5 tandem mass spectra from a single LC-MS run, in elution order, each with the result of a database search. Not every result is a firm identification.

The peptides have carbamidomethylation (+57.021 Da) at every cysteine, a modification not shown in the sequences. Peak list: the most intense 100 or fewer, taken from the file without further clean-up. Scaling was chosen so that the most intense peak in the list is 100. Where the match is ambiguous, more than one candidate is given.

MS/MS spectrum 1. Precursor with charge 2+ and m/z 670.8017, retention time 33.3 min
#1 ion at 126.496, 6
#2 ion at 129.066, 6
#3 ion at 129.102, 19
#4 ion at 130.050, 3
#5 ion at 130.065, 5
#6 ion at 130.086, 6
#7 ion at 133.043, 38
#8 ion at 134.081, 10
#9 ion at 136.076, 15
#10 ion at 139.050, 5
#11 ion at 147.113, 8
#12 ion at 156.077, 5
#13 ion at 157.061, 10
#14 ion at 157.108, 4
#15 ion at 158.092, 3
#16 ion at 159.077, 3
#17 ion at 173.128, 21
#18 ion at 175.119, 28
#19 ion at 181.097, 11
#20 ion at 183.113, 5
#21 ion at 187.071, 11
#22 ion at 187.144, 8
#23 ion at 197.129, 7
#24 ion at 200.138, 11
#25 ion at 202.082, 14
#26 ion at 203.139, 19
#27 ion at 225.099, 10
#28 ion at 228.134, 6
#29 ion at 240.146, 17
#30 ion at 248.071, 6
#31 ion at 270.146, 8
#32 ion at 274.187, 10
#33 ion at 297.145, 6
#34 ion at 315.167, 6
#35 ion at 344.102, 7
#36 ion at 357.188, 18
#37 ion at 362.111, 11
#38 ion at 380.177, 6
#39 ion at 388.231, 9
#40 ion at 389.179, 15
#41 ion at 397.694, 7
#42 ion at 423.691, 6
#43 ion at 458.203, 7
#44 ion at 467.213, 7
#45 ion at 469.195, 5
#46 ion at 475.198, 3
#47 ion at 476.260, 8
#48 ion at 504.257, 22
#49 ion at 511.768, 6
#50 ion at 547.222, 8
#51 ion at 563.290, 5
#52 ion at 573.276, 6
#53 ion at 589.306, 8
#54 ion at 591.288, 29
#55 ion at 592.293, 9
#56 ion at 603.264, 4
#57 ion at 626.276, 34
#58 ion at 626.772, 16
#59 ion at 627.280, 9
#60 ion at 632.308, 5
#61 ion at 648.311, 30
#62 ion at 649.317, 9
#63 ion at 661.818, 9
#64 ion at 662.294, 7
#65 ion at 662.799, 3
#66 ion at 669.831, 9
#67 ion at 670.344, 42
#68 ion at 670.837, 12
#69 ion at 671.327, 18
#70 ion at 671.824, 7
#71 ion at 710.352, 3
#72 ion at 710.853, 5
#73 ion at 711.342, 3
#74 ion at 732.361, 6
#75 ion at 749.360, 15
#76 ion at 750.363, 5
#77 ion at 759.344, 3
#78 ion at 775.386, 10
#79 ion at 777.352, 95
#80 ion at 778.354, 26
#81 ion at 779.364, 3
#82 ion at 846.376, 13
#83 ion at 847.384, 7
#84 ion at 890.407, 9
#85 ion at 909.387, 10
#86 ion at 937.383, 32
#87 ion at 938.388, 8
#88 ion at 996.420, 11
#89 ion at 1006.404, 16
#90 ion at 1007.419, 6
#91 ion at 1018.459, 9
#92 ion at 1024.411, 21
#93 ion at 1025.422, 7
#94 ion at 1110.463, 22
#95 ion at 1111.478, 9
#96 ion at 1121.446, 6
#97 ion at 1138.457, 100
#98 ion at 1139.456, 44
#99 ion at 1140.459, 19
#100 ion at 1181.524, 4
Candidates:
1. RAEFSGECSNLA, probability 99%
Calculated monoisotopic mass: 1339.5827 Da | Share of listed intensity explained: 62% | Protein match: Beta-crystallin B1 (CRYBB1, P53674) | Precursor neutral mass: 1339.589 Da
Explained peaks:
ion	m/z
immonium C(cam)	133.043
GE-CO internal	159.077
GE internal	187.071
NL-CO internal	200.138
SN internal	202.082
y(2)	203.139
NL internal	228.134
CS internal	248.071
SNL internal	315.167
CSN-H2O internal	344.102
b(3)	357.188
CSN internal	362.111
b(7)-H2O++	380.177
b(7)++	389.179
b(8)++	469.195
CSNL internal	475.198
a(4)	476.260
b(4)	504.257
y(5)-NH3	547.222
a(5)	563.290
b(5)-H2O	573.276
b(5)	591.288
b(5) 13C	592.293
b(11)++	626.276
b(11)++ 13C	626.772
b(11)++ 13C2	627.280
b(6)	648.311
b(6) 13C	649.317
a(7)	749.360
a(7) 13C	750.363
b(7)-H2O	759.344
b(7)	777.352
b(7) 13C	778.354
b(7) 13C2	779.364
a(8)	909.387
b(8)	937.383
b(8) 13C	938.388
a(9)	996.420
b(9)-H2O	1006.404
b(9)	1024.411
b(9) 13C	1025.422
a(10)	1110.463
b(10)	1138.457
b(10) 13C	1139.456
b(10) 13C2	1140.459

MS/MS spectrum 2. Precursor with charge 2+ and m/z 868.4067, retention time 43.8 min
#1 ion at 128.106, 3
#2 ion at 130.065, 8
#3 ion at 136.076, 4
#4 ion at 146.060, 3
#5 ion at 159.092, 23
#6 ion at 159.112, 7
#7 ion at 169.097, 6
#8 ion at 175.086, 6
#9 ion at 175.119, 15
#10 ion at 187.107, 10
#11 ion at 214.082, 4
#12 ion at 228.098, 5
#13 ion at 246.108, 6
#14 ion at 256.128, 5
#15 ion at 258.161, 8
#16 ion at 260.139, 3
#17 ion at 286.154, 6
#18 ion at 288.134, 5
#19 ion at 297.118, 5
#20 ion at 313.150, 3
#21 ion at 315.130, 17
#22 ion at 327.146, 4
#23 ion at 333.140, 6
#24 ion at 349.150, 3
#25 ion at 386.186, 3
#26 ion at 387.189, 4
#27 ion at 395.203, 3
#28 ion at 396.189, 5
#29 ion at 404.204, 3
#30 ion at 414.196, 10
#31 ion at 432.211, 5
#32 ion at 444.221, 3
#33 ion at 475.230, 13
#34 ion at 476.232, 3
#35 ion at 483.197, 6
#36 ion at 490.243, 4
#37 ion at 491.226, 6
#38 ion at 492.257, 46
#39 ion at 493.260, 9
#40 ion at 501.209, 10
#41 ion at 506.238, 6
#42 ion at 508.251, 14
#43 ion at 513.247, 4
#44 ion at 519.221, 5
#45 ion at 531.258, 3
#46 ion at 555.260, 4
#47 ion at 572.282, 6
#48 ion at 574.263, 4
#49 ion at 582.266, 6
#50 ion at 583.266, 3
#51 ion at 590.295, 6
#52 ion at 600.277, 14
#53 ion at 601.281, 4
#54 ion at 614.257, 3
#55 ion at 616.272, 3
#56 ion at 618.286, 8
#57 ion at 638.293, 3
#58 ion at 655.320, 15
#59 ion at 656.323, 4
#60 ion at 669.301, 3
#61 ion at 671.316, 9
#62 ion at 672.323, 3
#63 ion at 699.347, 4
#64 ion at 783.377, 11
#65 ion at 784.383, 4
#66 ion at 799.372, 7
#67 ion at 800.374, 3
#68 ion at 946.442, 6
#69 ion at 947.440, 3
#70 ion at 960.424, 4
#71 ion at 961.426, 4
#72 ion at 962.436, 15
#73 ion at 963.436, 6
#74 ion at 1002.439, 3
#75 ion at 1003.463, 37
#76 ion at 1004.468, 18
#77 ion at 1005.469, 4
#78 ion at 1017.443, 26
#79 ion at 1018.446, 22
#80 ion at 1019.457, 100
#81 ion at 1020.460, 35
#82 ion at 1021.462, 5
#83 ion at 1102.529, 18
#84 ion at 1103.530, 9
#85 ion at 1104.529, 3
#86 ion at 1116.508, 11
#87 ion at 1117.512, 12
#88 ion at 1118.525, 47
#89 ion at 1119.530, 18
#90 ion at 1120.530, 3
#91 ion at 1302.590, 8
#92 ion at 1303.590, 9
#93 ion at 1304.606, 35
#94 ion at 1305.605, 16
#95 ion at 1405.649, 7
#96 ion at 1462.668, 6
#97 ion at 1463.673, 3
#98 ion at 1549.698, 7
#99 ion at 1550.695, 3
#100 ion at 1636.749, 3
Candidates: unidentified
Precursor neutral mass: 1734.799 Da

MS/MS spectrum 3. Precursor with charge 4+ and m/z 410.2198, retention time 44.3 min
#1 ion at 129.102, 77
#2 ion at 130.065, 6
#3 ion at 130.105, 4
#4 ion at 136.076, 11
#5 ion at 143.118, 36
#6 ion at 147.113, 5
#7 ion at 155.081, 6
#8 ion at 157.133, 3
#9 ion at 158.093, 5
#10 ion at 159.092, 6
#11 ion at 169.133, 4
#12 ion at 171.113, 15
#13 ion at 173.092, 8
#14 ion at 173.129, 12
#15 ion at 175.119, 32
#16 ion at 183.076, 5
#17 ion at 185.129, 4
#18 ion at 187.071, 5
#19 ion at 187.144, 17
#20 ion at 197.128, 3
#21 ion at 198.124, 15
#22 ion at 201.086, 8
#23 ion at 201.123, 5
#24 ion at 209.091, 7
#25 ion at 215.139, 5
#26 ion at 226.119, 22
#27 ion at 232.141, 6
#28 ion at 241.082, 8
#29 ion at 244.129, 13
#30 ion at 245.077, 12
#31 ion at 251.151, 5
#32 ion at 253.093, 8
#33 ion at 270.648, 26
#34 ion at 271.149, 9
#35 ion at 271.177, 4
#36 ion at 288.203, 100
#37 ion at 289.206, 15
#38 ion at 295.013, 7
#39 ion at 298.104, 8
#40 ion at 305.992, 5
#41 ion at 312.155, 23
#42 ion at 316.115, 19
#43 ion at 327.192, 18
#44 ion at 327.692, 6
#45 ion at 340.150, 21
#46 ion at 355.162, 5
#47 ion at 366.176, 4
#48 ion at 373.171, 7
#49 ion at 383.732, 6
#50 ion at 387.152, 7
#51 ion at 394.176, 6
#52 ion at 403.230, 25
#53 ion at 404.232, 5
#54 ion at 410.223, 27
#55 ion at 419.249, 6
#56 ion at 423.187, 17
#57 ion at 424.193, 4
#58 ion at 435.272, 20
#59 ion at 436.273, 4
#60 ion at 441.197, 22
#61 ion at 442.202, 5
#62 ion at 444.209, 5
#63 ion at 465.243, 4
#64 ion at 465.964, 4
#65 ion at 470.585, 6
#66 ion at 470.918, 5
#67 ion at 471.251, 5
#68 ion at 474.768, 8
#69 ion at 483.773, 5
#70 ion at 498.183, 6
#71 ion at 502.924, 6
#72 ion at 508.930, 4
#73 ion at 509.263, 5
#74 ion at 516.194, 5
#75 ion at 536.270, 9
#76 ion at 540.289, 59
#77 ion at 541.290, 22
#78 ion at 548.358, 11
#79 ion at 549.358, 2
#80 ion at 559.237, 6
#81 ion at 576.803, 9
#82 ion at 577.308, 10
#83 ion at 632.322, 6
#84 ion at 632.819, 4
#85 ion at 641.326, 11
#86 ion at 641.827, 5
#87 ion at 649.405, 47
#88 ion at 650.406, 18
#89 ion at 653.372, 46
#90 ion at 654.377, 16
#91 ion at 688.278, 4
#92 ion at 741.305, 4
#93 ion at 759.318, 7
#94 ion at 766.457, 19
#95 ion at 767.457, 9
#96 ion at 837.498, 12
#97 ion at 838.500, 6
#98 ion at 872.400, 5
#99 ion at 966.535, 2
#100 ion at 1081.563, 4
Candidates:
1. LN[Deamidated]KEADEALLHN[Deamidated]LR, probability 95%
Calculated monoisotopic mass: 1636.8421 Da | Share of listed intensity explained: 51% | Protein match: Filensin (BFSP1, Q12934) | Precursor neutral mass: 1636.850 Da
Explained peaks:
ion	m/z
y(1)-NH3	158.093
y(1)	175.119
a(2)	201.123
y(4)++	270.648
y(4)++ 13C	271.149
y(2)-NH3	271.177
y(2)	288.203
y(2) 13C	289.206
EAD-H2O internal	298.104
EAD internal	316.115
y(5)++	327.192
y(5)++ 13C	327.692
N[Deamidated]KE-H2O internal	355.162
LHN[Deamidated] internal	366.176
N[Deamidated]KE internal	373.171
y(6)++	383.732
ADEA internal	387.152
y(3)	403.230
y(3) 13C	404.232
y(7)++	419.249
ALLH internal	435.272
ALLH internal 13C	436.273
N[Deamidated]KEA internal	444.209
y(12)+++	470.585
y(12)+++ 13C	470.918
y(12)+++ 13C2	471.251
y(8)-H2O++	474.768
y(8)++	483.773
y(13)+++	508.930
y(13)+++ 13C	509.263
y(4)	540.289
y(4) 13C	541.290
y(10)++	576.803
y(10)++ 13C	577.308
y(11)-H2O++	632.322
y(11)-H2O++ 13C	632.819
y(11)++	641.326
y(11)++ 13C	641.827
y(5)	653.372
y(5) 13C	654.377
y(6)	766.457
y(6) 13C	767.457
y(7)	837.498
y(7) 13C	838.500
b(8)	872.400
y(8)	966.535
y(9)	1081.563

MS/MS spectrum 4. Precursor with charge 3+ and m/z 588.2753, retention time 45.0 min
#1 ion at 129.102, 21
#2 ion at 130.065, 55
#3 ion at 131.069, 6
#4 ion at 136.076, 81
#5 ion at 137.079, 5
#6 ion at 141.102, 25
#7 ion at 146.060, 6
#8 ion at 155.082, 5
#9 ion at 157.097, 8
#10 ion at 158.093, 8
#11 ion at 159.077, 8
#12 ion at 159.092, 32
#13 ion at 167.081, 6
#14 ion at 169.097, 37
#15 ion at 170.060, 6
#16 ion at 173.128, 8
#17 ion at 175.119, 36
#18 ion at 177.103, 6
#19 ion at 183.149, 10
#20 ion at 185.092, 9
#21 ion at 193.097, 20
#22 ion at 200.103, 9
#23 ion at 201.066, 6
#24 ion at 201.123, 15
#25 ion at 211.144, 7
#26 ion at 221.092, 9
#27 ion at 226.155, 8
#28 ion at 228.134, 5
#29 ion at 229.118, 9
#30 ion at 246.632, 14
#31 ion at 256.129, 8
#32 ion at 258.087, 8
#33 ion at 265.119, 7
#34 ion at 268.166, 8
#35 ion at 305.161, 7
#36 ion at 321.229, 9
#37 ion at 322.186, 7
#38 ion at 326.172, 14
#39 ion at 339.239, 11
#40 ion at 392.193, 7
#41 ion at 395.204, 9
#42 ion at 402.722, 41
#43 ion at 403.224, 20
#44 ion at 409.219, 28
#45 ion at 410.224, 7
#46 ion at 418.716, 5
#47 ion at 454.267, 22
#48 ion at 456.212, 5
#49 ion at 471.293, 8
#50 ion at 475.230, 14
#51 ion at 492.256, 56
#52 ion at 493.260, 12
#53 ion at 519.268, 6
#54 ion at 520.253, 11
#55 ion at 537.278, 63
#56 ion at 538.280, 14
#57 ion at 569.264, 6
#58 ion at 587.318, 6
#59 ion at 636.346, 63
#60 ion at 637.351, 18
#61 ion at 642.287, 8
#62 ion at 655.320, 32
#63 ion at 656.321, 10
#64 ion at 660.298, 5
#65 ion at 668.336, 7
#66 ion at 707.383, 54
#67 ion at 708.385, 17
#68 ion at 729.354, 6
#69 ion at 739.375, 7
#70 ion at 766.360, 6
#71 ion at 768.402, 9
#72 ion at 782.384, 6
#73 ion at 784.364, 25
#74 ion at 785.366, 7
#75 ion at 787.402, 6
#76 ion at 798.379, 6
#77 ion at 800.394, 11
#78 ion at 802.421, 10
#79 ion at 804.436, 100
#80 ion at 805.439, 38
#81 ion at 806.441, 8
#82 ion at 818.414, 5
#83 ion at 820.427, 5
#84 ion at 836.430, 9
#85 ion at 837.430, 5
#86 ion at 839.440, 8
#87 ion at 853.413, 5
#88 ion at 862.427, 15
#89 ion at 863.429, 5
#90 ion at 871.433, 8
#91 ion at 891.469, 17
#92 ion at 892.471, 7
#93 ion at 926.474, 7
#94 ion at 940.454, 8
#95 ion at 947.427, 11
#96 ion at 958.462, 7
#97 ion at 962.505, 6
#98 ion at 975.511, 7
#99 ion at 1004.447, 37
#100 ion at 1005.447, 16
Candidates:
1. VQ[Deamidated]SGTWVGYQ[Deamidated]YPGYR, probability 95%
Calculated monoisotopic mass: 1761.7999 Da | Share of listed intensity explained: 29% | Protein match: Beta-crystallin B2 (CRYBB2, P43320) | Precursor neutral mass: 1761.804 Da
Explained peaks:
ion	m/z
immonium Y	136.076
immonium Y 13C	137.079
y(1)-NH3	158.093
immonium W	159.092
y(1)	175.119
a(2)	201.123
b(2)	229.118
y(4)++	246.632
y(3)	395.204
b(5)-H2O	456.212
y(4)-NH3	475.230
y(4)	492.256
y(4) 13C	493.260
b(6)-H2O	642.287
y(5)	655.320
y(5) 13C	656.321
b(6)	660.298
y(6)	784.364
y(6) 13C	785.366
b(8)-H2O	798.379
y(7)	947.427
y(8)	1004.447
y(8) 13C	1005.447

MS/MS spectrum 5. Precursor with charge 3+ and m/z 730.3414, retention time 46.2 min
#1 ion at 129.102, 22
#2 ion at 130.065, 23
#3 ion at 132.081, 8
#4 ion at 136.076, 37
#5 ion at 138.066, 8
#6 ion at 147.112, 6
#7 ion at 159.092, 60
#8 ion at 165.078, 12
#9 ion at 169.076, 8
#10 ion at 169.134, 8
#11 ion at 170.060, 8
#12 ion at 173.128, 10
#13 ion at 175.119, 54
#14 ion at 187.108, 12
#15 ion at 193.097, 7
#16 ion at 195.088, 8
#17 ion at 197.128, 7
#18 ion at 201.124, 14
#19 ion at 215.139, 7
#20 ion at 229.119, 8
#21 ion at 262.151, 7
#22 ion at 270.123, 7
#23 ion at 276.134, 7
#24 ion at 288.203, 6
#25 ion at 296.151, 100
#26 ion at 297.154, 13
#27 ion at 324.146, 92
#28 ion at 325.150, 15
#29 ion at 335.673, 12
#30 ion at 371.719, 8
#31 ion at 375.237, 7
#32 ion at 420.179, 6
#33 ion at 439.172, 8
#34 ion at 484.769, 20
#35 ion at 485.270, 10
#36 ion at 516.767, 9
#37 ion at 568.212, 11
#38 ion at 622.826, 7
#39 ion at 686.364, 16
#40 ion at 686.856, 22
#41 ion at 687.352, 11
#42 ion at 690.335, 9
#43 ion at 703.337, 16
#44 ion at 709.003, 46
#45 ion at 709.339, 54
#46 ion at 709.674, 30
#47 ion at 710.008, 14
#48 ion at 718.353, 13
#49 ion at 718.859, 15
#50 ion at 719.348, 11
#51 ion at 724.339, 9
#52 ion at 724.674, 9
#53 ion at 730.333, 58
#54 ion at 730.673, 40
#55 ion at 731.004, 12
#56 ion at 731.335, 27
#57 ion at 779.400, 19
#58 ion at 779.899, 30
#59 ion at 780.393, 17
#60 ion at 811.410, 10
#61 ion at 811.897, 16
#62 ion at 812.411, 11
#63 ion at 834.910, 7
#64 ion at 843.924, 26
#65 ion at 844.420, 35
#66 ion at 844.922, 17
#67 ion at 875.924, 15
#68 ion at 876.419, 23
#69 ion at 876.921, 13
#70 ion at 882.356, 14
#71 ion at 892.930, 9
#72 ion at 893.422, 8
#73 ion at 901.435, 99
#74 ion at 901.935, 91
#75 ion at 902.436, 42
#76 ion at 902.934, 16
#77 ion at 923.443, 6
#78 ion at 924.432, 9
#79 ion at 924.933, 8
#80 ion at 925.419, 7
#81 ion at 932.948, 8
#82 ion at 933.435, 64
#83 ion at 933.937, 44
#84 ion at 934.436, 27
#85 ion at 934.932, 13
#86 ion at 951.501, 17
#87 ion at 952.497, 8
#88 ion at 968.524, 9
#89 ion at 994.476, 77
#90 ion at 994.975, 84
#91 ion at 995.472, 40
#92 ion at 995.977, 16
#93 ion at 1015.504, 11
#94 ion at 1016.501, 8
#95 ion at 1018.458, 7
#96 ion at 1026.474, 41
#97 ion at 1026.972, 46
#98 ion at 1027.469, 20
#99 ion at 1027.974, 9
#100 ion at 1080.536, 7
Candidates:
1. HWN[Deamidated]EWGAFQPQM[Oxidation]Q[Deamidated]SLRR, probability 45%
2. HWN[Deamidated]EWGAFQPQ[Deamidated]M[Oxidation]QSLRR, probability 45%
Protein match: Beta-crystallin B1 (CRYBB1, P53674) | Precursor neutral mass: 2188.002 Da
Explained peaks (top candidate):
ion	m/z
immonium W	159.092
y(1)	175.119
GAF internal	276.134
a(2)	296.151
a(2) 13C	297.154
b(2)	324.146
b(2) 13C	325.150
b(3)	439.172
y(8)-CH4SO++	484.769
y(8)-CH4SO++ 13C	485.270
y(8)++	516.767
b(4)	568.212
y(12)-CH4SO++	686.364
parent-CH4SO+++	709.003
parent-CH4SO+++ 13C	709.339
parent-CH4SO+++ 13C2	709.674
parent-CH4SO+++ 13C3	710.008
y(12)++	718.353
y(12)++ 13C	718.859
parent-H2O+++	724.339
parent-H2O+++ 13C	724.674
parent+++	730.333
parent+++ 13C	730.673
parent+++ 13C2	731.004
parent+++ 13C3	731.335
y(13)-CH4SO++	779.400
y(13)-CH4SO++ 13C	779.899
y(13)++	811.410
y(14)-CH4SO++	843.924
y(14)-CH4SO++ 13C	844.420
y(14)-CH4SO++ 13C2	844.922
y(14)++	875.924
y(14)++ 13C	876.419
y(14)++ 13C2	876.921
b(7)	882.356
y(15)-CH4SO++	901.435
y(15)-CH4SO++ 13C	901.935
y(15)-CH4SO++ 13C2	902.436
y(15)-CH4SO++ 13C3	902.934
y(15)-H2O++	924.432
y(15)-H2O++ 13C	924.933
y(15)++	933.435
y(15)++ 13C	933.937
y(15)++ 13C2	934.436
y(15)++ 13C3	934.932
y(8)-CH4SO	968.524
y(16)-CH4SO++	994.476
y(16)-CH4SO++ 13C	994.975
y(16)-CH4SO++ 13C2	995.472
y(16)-CH4SO++ 13C3	995.977
y(8)-NH3	1015.504
y(8)-NH3 13C	1016.501
y(16)++	1026.474
y(16)++ 13C	1026.972
y(16)++ 13C2	1027.469
y(16)++ 13C3	1027.974

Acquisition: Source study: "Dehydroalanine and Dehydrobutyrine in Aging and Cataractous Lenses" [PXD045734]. The specimen is from Homo sapiens. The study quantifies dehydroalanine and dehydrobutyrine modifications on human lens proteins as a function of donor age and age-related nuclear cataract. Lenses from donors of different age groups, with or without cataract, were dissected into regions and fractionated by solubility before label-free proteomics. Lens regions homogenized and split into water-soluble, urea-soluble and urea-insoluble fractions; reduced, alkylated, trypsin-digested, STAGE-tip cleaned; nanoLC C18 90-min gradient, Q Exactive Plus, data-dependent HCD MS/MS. The sample: material: lens fiber cells; extract: urea-insoluble fraction; lens region: inner nucleus. Protein cleavage by trypsin. Fragmented using HCD.